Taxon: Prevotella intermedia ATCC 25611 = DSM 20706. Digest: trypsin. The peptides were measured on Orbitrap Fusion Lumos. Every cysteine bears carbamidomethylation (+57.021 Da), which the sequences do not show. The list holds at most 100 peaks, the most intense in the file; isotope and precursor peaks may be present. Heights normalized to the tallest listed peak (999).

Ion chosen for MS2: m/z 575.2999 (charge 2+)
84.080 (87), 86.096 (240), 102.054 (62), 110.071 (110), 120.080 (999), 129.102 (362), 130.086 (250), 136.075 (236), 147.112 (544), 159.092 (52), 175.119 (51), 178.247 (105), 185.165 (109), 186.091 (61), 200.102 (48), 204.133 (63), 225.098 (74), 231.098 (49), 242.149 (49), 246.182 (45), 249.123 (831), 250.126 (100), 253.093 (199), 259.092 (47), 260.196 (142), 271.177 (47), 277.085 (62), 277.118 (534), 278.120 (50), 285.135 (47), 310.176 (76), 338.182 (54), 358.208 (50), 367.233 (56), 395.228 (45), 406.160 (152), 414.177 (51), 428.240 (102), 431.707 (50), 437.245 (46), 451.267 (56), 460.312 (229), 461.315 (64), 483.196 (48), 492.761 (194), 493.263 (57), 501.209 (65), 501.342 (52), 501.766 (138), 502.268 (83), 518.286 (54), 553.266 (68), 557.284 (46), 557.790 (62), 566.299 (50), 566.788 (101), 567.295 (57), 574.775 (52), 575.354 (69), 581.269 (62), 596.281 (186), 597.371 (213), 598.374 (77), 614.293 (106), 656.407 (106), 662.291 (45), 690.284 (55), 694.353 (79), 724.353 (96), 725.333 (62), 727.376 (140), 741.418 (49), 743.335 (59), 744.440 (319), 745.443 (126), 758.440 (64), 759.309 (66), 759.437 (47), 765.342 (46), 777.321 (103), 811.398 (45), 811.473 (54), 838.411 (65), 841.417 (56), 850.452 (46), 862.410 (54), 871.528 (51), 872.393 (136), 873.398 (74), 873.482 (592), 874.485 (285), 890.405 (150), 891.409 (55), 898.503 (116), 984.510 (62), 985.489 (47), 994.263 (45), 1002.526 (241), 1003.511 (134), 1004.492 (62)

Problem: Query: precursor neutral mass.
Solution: From (m/z − 1.00728) × 2 we get 1148.585 Da.

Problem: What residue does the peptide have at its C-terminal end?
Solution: K, lysine.

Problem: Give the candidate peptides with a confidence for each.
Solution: FEEFHSLIK
Match confidence: 99%

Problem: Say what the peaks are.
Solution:
Imm-F: 120.080
a2: 249.123
y7: 873.482
y1: 147.112
b2: 277.118
y1-H2O: 129.102
y6: 744.440
y7 13C: 874.485
y1-NH3: 130.086
y8: 1002.526
Imm-L/I: 86.096
y4: 460.312
y5: 597.371
y8-H2O++: 492.761
b3: 406.160
b7: 890.405
y2: 260.196
y8++: 501.766
b7-H2O: 872.393
y6 13C: 745.443
Imm-H: 110.071
b6: 777.321
y7-H2O++: 428.240
parent-NH3++: 566.788
a2 13C: 250.126
Imm-K-NH3: 84.080
y8++ 13C: 502.268
y5 13C: 598.374
int(HS): 225.098
b7-H2O 13C: 873.398
b6-H2O: 759.309
int(EFHS): 501.209
y4 13C: 461.315
y8-H2O: 984.510
Imm-E: 102.054
parent-NH3++ 13C: 567.295
y8-H2O++ 13C: 493.263
int(HSLI): 451.267
b7 13C: 891.409
b5: 690.284
int(HSL): 338.182
a7: 862.410
int(EFH): 414.177
b2 13C: 278.120
parent-H2O++: 566.299
int(EE-CO): 231.098
int(EE): 259.092
int(FH): 285.135
y7++: 437.245
a5: 662.291
Looks chimeric with: DHSGAILFYK (2+), giving b2 253.093, y2 310.176, b6 581.269, b7 694.353, y7 811.473, b8 841.417, y8 898.503